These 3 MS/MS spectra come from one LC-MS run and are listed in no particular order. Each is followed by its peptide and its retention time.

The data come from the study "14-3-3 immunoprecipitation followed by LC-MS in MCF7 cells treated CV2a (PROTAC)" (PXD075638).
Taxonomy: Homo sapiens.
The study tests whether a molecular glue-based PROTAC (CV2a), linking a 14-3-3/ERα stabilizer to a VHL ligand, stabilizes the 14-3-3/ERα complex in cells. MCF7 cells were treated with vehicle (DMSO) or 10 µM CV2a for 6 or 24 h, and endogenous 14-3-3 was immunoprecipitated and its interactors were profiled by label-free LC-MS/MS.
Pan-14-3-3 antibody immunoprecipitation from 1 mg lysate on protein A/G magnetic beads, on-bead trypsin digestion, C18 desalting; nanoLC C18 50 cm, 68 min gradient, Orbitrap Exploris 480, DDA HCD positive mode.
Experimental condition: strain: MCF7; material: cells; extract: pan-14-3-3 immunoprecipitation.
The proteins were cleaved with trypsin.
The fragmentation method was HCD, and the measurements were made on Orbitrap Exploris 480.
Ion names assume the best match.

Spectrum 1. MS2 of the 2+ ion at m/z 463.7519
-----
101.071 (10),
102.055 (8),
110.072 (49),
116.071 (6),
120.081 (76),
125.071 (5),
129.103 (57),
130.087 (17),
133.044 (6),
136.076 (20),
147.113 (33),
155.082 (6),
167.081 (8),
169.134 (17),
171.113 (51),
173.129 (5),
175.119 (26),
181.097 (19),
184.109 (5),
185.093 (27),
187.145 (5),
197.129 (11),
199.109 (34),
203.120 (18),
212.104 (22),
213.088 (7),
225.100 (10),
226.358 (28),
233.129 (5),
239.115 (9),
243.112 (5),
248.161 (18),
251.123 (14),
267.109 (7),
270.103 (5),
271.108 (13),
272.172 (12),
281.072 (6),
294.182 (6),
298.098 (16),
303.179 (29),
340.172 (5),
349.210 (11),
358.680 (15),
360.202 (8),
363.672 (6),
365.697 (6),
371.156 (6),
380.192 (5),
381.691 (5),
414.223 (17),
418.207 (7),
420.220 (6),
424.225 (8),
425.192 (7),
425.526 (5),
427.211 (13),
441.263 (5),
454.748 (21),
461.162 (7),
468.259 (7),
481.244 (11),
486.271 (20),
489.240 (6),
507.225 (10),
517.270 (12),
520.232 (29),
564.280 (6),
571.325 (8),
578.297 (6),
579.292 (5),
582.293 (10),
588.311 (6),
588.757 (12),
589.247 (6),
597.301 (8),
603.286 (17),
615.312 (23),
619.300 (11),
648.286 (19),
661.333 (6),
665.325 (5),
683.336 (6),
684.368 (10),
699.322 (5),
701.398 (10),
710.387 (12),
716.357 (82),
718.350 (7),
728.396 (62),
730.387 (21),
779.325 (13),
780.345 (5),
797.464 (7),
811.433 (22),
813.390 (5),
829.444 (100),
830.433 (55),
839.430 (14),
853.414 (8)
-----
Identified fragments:
102.055	Imm-E
110.072	Imm-H
129.103	y1-H2O
130.087	y1-NH3
147.113	y1
171.113	a2
181.097	b2-H2O
199.109	b2
248.161	y2
294.182	b3-H2O
340.172	b6^2+
349.210	y3
380.192	internal-LEH
381.691	b7-H2O^2+
454.748	prec-H2O^2+
468.259	y4-H2O
481.244	internal-TLEH
486.271	y4
578.297	b5
597.301	y5-H2O
615.312	y5
661.333	b6-H2O
710.387	y6-H2O
728.396	y6
811.433	y7-H2O
829.444	y7
Suggested sequence: PTLEHTTK
Estimated probability: 99%
RT (min): 14.5

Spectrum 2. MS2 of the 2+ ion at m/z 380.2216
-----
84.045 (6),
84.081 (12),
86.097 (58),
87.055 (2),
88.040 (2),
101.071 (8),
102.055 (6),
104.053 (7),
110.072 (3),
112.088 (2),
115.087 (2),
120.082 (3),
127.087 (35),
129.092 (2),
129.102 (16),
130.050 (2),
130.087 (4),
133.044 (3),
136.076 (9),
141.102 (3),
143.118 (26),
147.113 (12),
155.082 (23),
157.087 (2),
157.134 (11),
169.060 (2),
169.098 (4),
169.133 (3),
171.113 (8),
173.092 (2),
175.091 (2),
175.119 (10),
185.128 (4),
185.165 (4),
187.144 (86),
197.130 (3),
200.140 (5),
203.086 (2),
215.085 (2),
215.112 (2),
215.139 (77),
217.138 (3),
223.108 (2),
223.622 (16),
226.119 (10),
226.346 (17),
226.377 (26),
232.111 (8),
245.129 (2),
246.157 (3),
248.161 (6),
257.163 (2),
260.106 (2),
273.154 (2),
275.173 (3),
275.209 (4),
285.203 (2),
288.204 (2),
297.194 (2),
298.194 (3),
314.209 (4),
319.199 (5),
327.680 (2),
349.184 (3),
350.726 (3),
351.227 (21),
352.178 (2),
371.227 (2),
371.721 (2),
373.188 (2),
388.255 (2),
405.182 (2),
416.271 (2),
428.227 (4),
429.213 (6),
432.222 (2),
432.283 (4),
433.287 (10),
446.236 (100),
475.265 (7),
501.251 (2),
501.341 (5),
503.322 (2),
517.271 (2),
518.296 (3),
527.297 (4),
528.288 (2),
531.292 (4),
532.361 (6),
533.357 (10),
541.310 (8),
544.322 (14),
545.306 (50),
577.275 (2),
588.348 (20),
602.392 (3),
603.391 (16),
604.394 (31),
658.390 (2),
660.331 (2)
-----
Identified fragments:
86.097	Imm-L/I
112.088	Imm-R-NH3
175.119	y1
187.144	a2
197.130	b2-H2O
215.139	b2
223.622	y4^2+
273.154	y5^2+
314.209	b3
349.184	y3
428.227	y4-H2O
429.213	y4-NH3
446.236	y4
527.297	y5-H2O
545.306	y5
658.390	y6
Suggested sequence: TLVPSSR
Estimated probability: 95%
RT (min): 16.6

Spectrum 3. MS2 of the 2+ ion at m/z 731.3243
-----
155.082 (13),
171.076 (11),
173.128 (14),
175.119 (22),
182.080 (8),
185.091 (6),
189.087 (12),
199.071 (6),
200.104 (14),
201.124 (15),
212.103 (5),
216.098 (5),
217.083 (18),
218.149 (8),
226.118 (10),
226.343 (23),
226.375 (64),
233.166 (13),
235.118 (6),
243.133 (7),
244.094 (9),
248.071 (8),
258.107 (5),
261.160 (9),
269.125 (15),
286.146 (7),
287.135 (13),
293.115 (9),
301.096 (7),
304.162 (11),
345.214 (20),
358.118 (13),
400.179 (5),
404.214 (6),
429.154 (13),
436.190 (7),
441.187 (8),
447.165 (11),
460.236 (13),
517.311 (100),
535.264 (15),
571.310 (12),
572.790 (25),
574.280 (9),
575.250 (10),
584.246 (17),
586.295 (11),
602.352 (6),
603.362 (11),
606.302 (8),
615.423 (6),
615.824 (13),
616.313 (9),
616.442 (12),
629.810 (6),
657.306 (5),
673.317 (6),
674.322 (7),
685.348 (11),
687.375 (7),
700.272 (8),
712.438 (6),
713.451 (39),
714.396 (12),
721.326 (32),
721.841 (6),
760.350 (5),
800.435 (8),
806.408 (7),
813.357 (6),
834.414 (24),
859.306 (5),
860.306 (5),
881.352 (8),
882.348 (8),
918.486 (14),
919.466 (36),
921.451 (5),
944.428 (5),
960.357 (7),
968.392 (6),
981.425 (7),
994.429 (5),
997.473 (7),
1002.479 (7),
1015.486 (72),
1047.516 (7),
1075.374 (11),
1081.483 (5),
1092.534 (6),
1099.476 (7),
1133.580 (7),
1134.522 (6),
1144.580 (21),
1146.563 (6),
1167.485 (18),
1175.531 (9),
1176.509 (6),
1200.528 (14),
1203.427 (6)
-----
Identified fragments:
182.080	y1
200.104	b3
269.125	b4-H2O
287.135	b4
429.154	b5-H2O
447.165	b5
575.250	b13-H2O^2+
584.246	b13^2+
882.348	b10
981.425	b11
997.473	y10-H2O
1015.486	y10
1167.485	b13
1175.531	y11
Suggested sequence: AGASC(+57.02)PSGGHVADIY
Estimated probability: 99%
RT (min): 31.5